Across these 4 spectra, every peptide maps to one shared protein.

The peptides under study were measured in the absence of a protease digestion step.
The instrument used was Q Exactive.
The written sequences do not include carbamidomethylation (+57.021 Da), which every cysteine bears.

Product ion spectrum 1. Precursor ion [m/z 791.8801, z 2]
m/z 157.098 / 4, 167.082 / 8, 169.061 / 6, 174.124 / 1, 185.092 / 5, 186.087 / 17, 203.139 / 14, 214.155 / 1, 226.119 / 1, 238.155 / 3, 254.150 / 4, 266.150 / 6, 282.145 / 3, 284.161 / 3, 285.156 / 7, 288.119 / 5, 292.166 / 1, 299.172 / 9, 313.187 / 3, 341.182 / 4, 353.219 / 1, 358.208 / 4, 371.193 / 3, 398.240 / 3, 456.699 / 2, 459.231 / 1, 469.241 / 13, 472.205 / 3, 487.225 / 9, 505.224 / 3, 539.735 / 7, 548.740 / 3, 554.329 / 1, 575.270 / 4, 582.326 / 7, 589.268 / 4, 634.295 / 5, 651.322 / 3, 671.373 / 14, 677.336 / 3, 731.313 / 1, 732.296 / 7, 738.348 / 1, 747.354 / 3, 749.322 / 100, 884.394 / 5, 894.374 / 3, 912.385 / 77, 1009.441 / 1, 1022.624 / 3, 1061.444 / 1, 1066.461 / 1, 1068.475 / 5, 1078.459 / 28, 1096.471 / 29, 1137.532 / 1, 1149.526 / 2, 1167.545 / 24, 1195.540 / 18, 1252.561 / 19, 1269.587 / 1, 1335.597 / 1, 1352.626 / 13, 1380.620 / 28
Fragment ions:
203.139,y2
671.373,y7
487.225,b4
634.295,b5
749.322,b6
912.385,b7
456.699,b7 2+
1009.441,b8
505.224,b8 2+
1096.471,b9
548.740,b9 2+
1195.540,b10
1252.561,b11
1380.620,b12
747.354,b13 2+
313.187,y3-H2O
371.193,y4-NH3
731.313,b6-H2O
732.296,b6-NH3
894.374,b7-H2O
1078.459,b9-H2O
539.735,b9-H2O 2+
589.268,b10-H2O 2+
738.348,b13-H2O 2+
459.231,a4
884.394,a7
1068.475,a9
1167.545,a10
1352.626,a12
157.098,VG internal
167.082,PS-H2O internal
185.092,PS internal
186.087,GQ internal
266.150,PSV-H2O internal
284.161,PSV internal
285.156,VGQ internal
299.172,GQL internal
341.182,PSVG internal
398.240,VGQL internal
469.241,PSVGQ internal
582.326,PSVGQL internal
Proposed sequence: RSNEFDYPSVGQLA [99%]

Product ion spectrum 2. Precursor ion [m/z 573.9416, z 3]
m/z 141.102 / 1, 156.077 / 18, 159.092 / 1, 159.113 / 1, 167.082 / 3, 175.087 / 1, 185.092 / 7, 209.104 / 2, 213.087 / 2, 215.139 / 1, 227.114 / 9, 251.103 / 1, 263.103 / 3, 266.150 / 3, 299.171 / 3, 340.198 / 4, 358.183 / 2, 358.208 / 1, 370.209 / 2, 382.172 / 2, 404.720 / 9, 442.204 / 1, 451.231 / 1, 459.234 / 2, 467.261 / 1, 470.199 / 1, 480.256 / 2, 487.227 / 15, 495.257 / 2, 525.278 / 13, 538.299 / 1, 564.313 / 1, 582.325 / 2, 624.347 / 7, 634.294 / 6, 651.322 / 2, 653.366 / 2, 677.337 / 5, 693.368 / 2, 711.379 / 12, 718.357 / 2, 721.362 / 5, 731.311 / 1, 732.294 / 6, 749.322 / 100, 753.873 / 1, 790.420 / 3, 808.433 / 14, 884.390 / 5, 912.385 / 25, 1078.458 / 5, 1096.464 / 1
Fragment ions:
156.077,y1
227.114,y2
340.198,y3
525.278,y5
624.347,y6
711.379,y7
808.433,y8
404.720,y8 2+
358.183,b3
487.227,b4
634.294,b5
749.322,b6
912.385,b7
1096.464,b9
209.104,y2-H2O
451.231,y4-NH3
693.368,y7-H2O
790.420,y8-H2O
470.199,b4-NH3
731.311,b6-H2O
732.294,b6-NH3
1078.458,b9-H2O
459.234,a4
884.390,a7
167.082,PS-H2O internal
185.092,PS internal
263.103,FD internal
299.171,GQL internal
370.209,GQLA internal
582.325,PSVGQL internal
Proposed sequence: RSNEFDYPSVGQLAH [99%]

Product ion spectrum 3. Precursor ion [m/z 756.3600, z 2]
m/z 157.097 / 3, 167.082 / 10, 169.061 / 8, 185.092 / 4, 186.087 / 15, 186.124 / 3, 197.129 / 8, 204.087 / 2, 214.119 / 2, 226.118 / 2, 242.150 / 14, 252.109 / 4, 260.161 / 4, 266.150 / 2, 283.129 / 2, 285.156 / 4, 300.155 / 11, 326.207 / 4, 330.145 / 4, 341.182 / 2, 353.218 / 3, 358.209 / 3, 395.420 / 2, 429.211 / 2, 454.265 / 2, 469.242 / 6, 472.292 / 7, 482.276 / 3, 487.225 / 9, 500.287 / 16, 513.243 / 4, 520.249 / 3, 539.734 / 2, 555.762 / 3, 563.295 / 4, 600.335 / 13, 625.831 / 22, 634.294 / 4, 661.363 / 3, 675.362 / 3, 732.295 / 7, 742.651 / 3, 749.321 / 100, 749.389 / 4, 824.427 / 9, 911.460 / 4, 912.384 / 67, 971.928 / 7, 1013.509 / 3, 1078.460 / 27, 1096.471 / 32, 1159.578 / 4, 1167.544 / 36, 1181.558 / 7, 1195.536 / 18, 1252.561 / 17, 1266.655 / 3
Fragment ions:
260.161,y2
600.335,y6
487.225,b4
634.294,b5
749.321,b6
912.384,b7
1096.471,b9
1195.536,b10
1252.561,b11
242.150,y2-H2O
300.155,y3-NH3
732.295,b6-NH3
1078.460,b9-H2O
539.734,b9-H2O 2+
1167.544,a10
157.097,VG internal
167.082,PS-H2O internal
185.092,PS internal
186.087,GQ internal
285.156,VGQ internal
341.182,PSVG internal
469.242,PSVGQ internal
Proposed sequence: RSNEFDYPSVGQL [99%]

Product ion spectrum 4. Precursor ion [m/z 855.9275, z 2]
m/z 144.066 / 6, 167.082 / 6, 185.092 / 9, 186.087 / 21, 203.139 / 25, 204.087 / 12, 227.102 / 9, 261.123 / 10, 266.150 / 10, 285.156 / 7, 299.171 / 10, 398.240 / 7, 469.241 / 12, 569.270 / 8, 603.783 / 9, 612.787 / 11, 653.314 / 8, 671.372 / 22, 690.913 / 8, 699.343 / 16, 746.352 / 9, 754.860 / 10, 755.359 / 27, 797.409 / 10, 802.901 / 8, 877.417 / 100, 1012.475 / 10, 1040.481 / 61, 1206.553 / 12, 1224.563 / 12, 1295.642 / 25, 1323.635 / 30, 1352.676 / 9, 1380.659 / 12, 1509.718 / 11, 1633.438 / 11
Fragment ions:
203.139,y2
671.372,y7
877.417,b7
1040.481,b8
569.270,b9 2+
1224.563,b10
612.787,b10 2+
1323.635,b11
1380.659,b12
754.860,b13 2+
1206.553,b10-H2O
603.783,b10-H2O 2+
653.314,b11-H2O 2+
746.352,b13-NH3 2+
1295.642,a11
167.082,PS-H2O internal
185.092,PS internal
186.087,GQ internal
261.123,YP internal
285.156,VGQ internal
299.171,GQL internal
398.240,VGQL internal
469.241,PSVGQ internal
Proposed sequence: KRSNEFDYPSVGQLA [99%]

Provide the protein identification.
Integrin beta-2 (Itgb2, P11835, Mus musculus).

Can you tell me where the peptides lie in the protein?
KRSNEFDYPSVGQLA (295-309), RSNEFDYPSVGQL (296-308), RSNEFDYPSVGQLA (296-309), RSNEFDYPSVGQLAH (296-310).

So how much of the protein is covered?
Residue count: 16 covered of 771 total (2%).